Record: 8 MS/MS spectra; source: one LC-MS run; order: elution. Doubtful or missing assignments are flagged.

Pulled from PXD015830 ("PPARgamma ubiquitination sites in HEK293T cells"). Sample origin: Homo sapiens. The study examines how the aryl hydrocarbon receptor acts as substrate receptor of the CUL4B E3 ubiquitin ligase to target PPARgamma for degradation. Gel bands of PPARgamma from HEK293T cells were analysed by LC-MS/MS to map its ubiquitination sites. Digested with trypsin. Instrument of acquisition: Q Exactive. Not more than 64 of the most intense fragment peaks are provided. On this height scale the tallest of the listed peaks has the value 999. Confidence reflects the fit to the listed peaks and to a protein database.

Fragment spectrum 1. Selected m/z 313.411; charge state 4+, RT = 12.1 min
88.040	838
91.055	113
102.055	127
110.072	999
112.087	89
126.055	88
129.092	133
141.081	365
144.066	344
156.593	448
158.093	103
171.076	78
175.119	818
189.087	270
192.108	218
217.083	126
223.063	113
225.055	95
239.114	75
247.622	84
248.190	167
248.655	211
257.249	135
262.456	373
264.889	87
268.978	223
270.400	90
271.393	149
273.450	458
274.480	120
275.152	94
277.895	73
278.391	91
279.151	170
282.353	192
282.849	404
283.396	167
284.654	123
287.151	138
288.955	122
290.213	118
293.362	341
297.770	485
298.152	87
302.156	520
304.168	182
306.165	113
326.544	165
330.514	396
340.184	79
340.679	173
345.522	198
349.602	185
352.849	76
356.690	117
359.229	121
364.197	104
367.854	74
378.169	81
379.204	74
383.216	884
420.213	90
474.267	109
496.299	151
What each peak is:
88.040 → a1
102.055 → imm E
110.072 → imm H
112.087 → imm R-NH3
156.593 → y2(2+)
158.093 → y1-NH3
175.119 → y1
189.087 → a2
192.108 → y3(2+)
217.083 → b2
248.655 → y4(2+)
284.654 → y9(4+)
304.168 → y5-H2O(2+)
345.522 → y8(3+)
356.690 → y6(2+)
378.169 → b6(2+)
379.204 → y9(3+)
383.216 → y3
496.299 → y4
Rank 1: DTH(cam)KSEIAHR
Certainty: 30%
Alternatives: DTHK(cam)SEIAHR [30%]; D(cam)THKSEIAHR [10%]; DTHKSE(cam)IAHR [5%]
Too few site-determining ions to place the modification firmly.

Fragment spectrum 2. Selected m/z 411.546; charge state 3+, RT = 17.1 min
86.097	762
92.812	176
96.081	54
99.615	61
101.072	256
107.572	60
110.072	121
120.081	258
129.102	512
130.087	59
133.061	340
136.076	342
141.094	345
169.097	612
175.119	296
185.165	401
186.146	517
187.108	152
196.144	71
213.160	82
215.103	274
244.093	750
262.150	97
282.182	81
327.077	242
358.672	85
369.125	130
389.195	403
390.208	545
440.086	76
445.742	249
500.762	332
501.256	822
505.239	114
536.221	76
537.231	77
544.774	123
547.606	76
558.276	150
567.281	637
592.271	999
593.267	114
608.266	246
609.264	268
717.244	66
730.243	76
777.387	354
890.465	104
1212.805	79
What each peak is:
86.097 → imm L/I
101.072 → imm Q
175.119 → y1
187.108 → a2
215.103 → b2
244.093 → int DQ
262.150 → y2
389.195 → y6(2+)
390.208 → y3
445.742 → y7(2+)
500.762 → y8-H2O(2+)
501.256 → y8-NH3(2+)
505.239 → y4
558.276 → y9-H2O(2+)
567.281 → y9(2+)
592.271 → y5
777.387 → y6
890.465 → y7
Rank 1: VDQLK(cam)SDQSR
Certainty: 90%
Alternatives: none found
Calculated monoisotopic mass: 1231.6157 Da
Protein match: Keratin, type II cytoskeletal 1 (KRT1, P04264)
Position in protein: 242-251

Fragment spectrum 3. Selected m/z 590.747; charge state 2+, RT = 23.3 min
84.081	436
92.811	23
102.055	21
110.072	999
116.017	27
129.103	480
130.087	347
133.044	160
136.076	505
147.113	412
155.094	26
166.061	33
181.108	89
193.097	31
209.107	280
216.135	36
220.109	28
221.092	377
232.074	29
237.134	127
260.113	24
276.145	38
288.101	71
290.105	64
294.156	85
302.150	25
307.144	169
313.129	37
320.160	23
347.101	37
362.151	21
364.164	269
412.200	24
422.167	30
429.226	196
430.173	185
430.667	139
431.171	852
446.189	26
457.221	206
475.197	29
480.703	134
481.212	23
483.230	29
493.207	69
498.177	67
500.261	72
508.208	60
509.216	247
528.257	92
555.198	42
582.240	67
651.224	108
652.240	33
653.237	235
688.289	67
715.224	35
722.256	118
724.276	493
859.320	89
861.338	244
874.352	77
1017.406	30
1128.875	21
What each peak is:
84.081 → imm K-NH3
102.055 → imm E
110.072 → imm H
129.103 → y1-H2O
130.087 → y1-NH3
133.044 → imm C(cam)
136.076 → imm Y
147.113 → y1
193.097 → a2
221.092 → b2
232.074 → int AC(cam)
237.134 → int VH
294.156 → int GVH
302.150 → b3-H2O
307.144 → y2
320.160 → b3
347.101 → int C(cam)EG
364.164 → y3
422.167 → y7-H2O(2+)
429.226 → a4
431.171 → y7(2+)
457.221 → b4
475.197 → y4-H2O
480.703 → y8(2+)
493.207 → y4
498.177 → int HAC(cam)E
500.261 → a5
509.216 → y9(2+)
528.257 → b5
582.240 → precursor-NH3(2+)
653.237 → y5
688.289 → b6
724.276 → y6
861.338 → y7
874.352 → b8
Rank 1: YGVHAC(cam)EGC(cam)K
Certainty: 99%
Alternatives: none found
Calculated monoisotopic mass: 1179.4801 Da

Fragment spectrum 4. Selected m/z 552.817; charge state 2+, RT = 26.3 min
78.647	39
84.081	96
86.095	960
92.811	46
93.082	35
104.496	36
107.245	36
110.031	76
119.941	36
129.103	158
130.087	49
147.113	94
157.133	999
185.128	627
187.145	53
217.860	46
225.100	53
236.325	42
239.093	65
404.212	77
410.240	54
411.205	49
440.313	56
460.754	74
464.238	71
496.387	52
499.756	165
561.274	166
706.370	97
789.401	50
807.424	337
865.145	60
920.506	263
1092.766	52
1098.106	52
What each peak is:
84.081 → imm K-NH3
86.095 → imm L/I
129.103 → y1-H2O
130.087 → y1-NH3
147.113 → y1
157.133 → a2
185.128 → b2
404.212 → y7(2+)
460.754 → y8(2+)
464.238 → y4
706.370 → y6
789.401 → y7-H2O
807.424 → y7
920.506 → y8
Rank 1: AILTGK(cam)TTDK
Certainty: 70%
Alternatives: none found

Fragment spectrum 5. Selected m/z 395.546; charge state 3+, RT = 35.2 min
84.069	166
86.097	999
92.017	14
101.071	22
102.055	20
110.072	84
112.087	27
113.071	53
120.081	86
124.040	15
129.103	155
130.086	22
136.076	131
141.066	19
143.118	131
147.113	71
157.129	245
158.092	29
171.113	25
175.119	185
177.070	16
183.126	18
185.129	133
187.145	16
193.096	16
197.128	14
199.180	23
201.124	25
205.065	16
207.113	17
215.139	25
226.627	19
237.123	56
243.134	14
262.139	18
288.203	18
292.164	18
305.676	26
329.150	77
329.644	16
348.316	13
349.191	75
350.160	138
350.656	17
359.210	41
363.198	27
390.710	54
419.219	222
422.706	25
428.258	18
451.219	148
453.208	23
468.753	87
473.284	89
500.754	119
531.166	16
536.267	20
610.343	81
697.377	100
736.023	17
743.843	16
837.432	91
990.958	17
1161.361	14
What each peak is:
86.097 → imm L/I
110.072 → imm H
112.087 → imm R-NH3
143.118 → int AV-CO
158.092 → y1-NH3
171.113 → int AV
175.119 → y1
177.070 → int GM(ox)-CO
185.129 → b2
205.065 → int GM(ox)
288.203 → y2
305.676 → y5(2+)
349.191 → y6(2+)
390.710 → y7-CH4SO(2+)
419.219 → y8-CH4SO(2+)
422.706 → y7(2+)
451.219 → y8(2+)
468.753 → y9-CH4SO(2+)
473.284 → y4
500.754 → y9(2+)
536.267 → y10(2+)
610.343 → y5
697.377 → y6
837.432 → y8-CH4SO
Rank 1: LAVGM(ox)SHNAIR
Certainty: 99%
Alternatives: none found
Calculated monoisotopic mass: 1183.6132 Da
Protein match: Peroxisome proliferator-activated receptor gamma (PPARG, P37231)
Position in protein: 199-209

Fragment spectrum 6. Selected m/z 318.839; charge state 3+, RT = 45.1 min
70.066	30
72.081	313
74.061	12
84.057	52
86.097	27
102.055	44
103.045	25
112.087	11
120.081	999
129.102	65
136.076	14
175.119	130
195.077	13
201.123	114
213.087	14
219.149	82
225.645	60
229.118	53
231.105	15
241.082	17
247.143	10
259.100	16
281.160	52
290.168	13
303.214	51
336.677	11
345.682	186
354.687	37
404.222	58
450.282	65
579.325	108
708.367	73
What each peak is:
72.081 → imm V
102.055 → imm E
112.087 → imm R-NH3
120.081 → imm F
175.119 → y1
201.123 → int VE-CO
219.149 → a2
225.645 → y3(2+)
229.118 → int VE
247.143 → b2
281.160 → y4-H2O(2+)
290.168 → y4(2+)
303.214 → y2
345.682 → y5-H2O(2+)
354.687 → y5(2+)
404.222 → y6(2+)
450.282 → y3
579.325 → y4
708.367 → y5
Rank 1: FVEEFKR
Certainty: 99%
Alternatives: none found
Calculated monoisotopic mass: 953.4971 Da

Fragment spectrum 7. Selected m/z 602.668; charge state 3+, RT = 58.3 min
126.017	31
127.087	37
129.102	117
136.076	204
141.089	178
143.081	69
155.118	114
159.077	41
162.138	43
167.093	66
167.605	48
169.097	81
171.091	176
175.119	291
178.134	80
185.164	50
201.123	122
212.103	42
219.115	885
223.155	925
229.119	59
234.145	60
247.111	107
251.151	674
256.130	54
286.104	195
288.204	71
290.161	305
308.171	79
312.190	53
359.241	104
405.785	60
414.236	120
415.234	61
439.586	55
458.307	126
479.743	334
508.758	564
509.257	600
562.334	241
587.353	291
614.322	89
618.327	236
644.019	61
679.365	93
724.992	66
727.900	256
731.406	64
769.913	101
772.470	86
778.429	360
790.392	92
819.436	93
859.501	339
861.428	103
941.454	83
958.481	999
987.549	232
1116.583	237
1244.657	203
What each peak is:
175.119 → y1
201.123 → int EV-CO
223.155 → a2
229.119 → int EV
251.151 → b2
288.204 → y2
312.190 → int ITP
359.241 → y3
414.236 → int K(cam)EV
458.307 → y4
508.758 → b9-H2O(2+)
509.257 → b9-NH3(2+)
562.334 → b5
587.353 → y5
614.322 → y10-NH3(2+)
679.365 → y11(2+)
727.900 → y12(2+)
769.913 → y13-NH3(2+)
772.470 → y6
778.429 → y13(2+)
819.436 → b7
859.501 → y7
987.549 → y8
1116.583 → y9
1244.657 → y10
Rank 1: HITPLQEQSK(cam)EVAIR
Certainty: 90%
Alternatives: none found
Calculated monoisotopic mass: 1804.9795 Da
Protein match: Peroxisome proliferator-activated receptor gamma (PPARG, P37231)
Position in protein: 294-308

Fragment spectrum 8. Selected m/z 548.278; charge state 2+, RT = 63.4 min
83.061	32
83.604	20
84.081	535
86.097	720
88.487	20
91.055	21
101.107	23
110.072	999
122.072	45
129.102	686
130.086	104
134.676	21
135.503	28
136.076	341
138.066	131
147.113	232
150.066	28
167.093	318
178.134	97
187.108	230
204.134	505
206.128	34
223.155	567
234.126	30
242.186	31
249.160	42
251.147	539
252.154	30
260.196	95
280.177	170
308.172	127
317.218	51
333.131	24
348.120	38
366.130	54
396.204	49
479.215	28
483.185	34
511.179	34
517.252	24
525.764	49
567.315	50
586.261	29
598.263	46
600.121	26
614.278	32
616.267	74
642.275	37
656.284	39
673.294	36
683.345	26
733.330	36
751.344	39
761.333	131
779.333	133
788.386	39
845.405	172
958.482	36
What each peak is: none
Rank 1: no confident match